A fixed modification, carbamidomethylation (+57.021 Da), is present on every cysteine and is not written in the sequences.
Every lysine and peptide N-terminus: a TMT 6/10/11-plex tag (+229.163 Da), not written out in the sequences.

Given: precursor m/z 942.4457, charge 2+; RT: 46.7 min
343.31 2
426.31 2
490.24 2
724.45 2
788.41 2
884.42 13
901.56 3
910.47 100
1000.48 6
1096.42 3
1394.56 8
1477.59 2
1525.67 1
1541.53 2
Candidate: LM[Oxidation]PSNPDSGMYSPSR 0.90
PTMs: oxidation on M2
Chemical formula: C76[13C]4H127N20[15N]O27S2
Calculated monoisotopic mass: 1882.8756 Da
Precursor error: +0.6 ppm
Bonds covered: 5 of 14
Precursor neutral mass: 1882.877 Da
Peptide ends: one end was not made by the enzyme
Residues whose order the peaks leave open: P3-N5, P6-D7, S8-S12, P13-R15
Assignments: 343.31 is b1 | 490.24 is b2 | 788.41 is b5 | 884.42 is y8 | 1000.48 is b7 | 1096.42 is y10 | 1394.56 is y13 | 1525.67 is b12 | 1541.53 is y14

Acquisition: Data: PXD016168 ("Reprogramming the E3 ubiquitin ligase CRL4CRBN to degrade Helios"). Sample origin: Homo sapiens. Conditions of this sample: run type: fraction series; strain: Jurkat; material: cells; health: T-cell acute lymphoblastic leukemia cell line; time: 4 hours; tmt channels: vehicle (DMSO) x3, ALV1 1 µM, ALV2 1 µM; fraction: 5. The digest was prepared with trypsin. The measurements used Orbitrap Fusion Lumos as the mass spectrometer and CID for fragmentation. The fragment scans are low resolution (about ±0.5 m/z).